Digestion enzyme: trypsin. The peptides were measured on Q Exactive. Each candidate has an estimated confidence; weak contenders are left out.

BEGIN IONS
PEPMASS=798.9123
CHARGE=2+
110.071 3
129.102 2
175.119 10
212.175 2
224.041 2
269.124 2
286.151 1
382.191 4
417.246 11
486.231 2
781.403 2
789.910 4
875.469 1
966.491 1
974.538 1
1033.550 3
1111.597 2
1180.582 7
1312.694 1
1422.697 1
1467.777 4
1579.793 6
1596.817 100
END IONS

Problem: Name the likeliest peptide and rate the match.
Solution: ERAEHVMLVDLER
Confidence in the match: very strong, 99%
Not ruled out: none

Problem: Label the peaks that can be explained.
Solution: Imm-H at 110.07; y1 at 175.12; b2-NH3 at 269.12; b2 at 286.15; y3 at 417.25; b4 at 486.23; precursor-H2O^2 at 789.91; y7 at 875.47; b8 at 966.49; y8 at 974.54; y9 at 1111.60; b10 at 1180.58; b12 at 1422.70; y12 at 1467.78; precursor at 1596.82

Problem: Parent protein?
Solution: Aminodeoxychorismate synthase component 1 (pabB, P28820), residues 308 to 320.

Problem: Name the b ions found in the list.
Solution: b2, b4, b8, b10 and b12.